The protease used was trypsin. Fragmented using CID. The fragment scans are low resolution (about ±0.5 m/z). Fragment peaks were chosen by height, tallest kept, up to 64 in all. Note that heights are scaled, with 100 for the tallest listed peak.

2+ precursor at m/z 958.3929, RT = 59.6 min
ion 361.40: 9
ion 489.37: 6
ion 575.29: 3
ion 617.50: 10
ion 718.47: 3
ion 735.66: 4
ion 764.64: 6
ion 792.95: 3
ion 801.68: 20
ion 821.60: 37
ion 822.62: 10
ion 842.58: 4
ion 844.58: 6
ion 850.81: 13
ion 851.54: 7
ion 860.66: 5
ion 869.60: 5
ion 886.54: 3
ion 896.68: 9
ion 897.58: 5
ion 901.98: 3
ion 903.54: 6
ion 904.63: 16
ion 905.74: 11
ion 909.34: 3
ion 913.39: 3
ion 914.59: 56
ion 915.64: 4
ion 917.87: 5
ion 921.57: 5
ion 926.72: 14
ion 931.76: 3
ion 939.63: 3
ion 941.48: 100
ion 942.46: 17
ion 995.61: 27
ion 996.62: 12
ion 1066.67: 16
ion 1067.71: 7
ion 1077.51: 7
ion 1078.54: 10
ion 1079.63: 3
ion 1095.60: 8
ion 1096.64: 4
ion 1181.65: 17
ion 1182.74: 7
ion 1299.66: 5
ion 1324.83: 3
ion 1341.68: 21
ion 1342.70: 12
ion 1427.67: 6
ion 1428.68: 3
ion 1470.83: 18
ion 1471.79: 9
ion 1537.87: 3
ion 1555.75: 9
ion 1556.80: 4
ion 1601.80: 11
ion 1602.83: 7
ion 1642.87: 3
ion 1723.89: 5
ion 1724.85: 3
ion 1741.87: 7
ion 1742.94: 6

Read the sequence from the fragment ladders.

Neutral mass 1914.771 Da (precursor m/z 958.3929, 2+).

y series, C-terminal residue first, counted from water plus a proton (19.018):
y? 361.40: +342.38 = maybe R + W; order not shown
y? 489.37: +127.97 = K/Q
y? 617.50: +128.13 = K/Q
y? 764.64: +147.14 = tentatively F, or M(+15.99)
y? 821.60: +56.96 = G
y? 995.61: +174.01 = tentatively S + S
y? 1066.67: +71.06 = A
y? 1181.65: +114.98 = D
y? 1341.68: +160.03 = C(+57.02)
y? 1470.83: +129.15 = E
y? 1601.80: +130.97 = M
Last y -> MH+ (whole peptide): 313.98 = maybe K/Q + W; order not shown

b fragments, read from the N-terminus, starting with one proton (1.007):
b? 575.29: +574.28 = unidentified residues
b? 921.57: +346.28 = maybe C(+57.02) + W; order not shown
b? 1095.60: +174.03 = tentatively S + S
b? 1299.66: +204.06 = maybe F + G, or G + M(+15.99); order not shown
b? 1427.67: +128.01 = K/Q
b? 1555.75: +128.08 = K/Q
b? 1642.87: +87.12 = S
b? 1741.87: +99.00 = V
Last b ion to MH+ minus water: 155.90 = R

Combined: [313.98 Da]MEC(cam)DA[174.03 Da]G[147.14 Da](K/Q)(K/Q)SVR. These steps give only the mass of each gap.

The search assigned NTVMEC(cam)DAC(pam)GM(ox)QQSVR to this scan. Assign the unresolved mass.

- NTV: calculated 314.159, observed 313.98
- C(pam): calculated 174.046, observed 174.03
- M(ox): calculated 147.035, observed 147.14
Calculated mass 1914.769 Da; observed 1914.771 Da.

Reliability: 0.90
Peak identities: y7 821.60 | y8 995.61 | y11 1341.68 | y13(2+) 801.68 | y12 1470.83 | y10 1181.65 | y9 1066.67 | b8-NH3 904.63 | y8 isotope 996.62 | y11 isotope 1342.70 | b8-NH3 isotope 905.74 | y13 1601.80 | b9-NH3 1078.54 | y7 isotope 822.62 | y5 617.50 | y12 isotope 1471.79 | y3 361.40 | b13 1555.75 | b9 1095.60 | y9 isotope 1067.71 | y10 isotope 1182.74 | b15 1741.87 | y13 isotope 1602.83 | b9-H2O 1077.51 | b15 isotope 1742.94 | b8-H2O 903.54 | y4 489.37 | b12 1427.67 | y6 764.64 | b8 921.57 | b11 1299.66 | b15-H2O 1723.89 | b13 isotope 1556.80 | b9 isotope 1096.64 | b5 575.29 | b14 1642.87 | b9-NH3 isotope 1079.63 | b13-H2O 1537.87 | b12 isotope 1428.68 | b6-NH3 718.47